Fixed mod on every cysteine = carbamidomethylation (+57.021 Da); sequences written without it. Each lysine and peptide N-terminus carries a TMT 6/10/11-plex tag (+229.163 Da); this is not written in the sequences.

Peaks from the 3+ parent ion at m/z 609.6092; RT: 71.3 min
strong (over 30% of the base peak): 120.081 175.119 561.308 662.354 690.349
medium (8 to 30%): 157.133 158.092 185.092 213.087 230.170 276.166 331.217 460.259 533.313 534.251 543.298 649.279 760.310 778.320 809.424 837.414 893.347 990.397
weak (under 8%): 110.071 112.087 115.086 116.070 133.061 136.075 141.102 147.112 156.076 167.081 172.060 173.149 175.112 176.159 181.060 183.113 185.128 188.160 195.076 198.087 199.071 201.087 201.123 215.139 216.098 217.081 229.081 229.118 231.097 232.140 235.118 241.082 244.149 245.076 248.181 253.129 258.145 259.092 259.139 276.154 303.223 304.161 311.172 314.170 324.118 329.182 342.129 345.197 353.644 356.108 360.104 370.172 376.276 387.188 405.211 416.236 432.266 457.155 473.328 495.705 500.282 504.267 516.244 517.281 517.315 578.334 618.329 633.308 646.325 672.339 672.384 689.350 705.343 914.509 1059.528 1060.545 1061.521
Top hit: TETEFPDEDEETR
Confidence: near certain, 99%
Alternatives: nothing close
Modifications: only the fixed ones; Molecular formula: C73[13C]4H116N17[15N]O33; Intensity explained: 74%; Cleavages seen: 12 of 12; Neutral mass: 1825.806 Da; Order not fixed by the main ion series: none
Peak annotations: imm R-NH3 112.087, imm F 120.081, y1-NH3 158.092, y1 175.119, int. PD-CO 185.092, int. PD 213.087, int. DE-CO 217.081, intact tag 230.170, int. ET 231.097, int. EE-H2O 241.082, int. DE 245.076, int. EE 259.092, y2-NH3 259.139, y2 276.166, a1 303.223, int. PDE-H2O 324.118, b1 331.217, int. PDE 342.129, int. DED 360.104, y3 405.211, a2 432.266, int. PDED 457.155, b2 460.259, y8 2+ 495.705, y4-H2O 516.244, a3 533.313, y4 534.251, b3-H2O 543.298, b3 561.308, y5 649.279, a4 662.354, b4-H2O 672.339, b4 690.349, y6-H2O 760.310, y6 778.320, a5 809.424, b5 837.414, y7 893.347, y8 990.397

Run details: The specimen is from Homo sapiens. Sample conditions: strain: MIA PaCa-2; material: cells. The digesting enzyme was trypsin. The spectra were recorded on Q Exactive.